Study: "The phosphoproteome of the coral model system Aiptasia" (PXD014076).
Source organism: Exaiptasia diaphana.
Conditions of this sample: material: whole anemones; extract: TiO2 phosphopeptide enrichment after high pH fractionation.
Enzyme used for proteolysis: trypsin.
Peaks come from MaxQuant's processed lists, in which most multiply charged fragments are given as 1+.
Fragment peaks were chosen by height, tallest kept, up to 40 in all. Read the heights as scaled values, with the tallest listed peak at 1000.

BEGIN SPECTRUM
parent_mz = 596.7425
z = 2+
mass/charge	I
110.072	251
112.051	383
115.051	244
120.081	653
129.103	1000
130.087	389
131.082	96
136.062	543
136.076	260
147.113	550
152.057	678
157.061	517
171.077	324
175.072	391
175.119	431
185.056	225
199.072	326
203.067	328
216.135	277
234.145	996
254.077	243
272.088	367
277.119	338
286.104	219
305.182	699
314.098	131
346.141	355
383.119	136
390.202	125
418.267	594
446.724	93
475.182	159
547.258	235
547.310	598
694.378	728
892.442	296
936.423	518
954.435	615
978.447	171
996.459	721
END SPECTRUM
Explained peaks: 120.081 [immonium F], 129.103 [y1-18], 130.087 [y1-17], 147.113 [y1], 175.072 [a2], 185.056 [b2-18], 203.067 [b2], 216.135 [y2-18], 234.145 [y2], 272.088 [b3-98], 277.119 [int(EF)], 305.182 [y3], 390.202 [int(FEL)], 418.267 [y4], 446.724 [y8-98^2], 547.310 [y5], 694.378 [y6], 892.442 [y8-98]
Candidates:
1. SDS[Phospho]EFELASK (95%)
PTMs: phosphorylation on S3; Chemical formula: C47H74N11O23P; Theoretical neutral mass: 1191.4697 Da; Error: +0.7 ppm; Explained intensity: 53%; Cleavages seen: 7 of 9; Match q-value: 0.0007; Species: Exaiptasia diaphana; Neutral mass: 1191.470 Da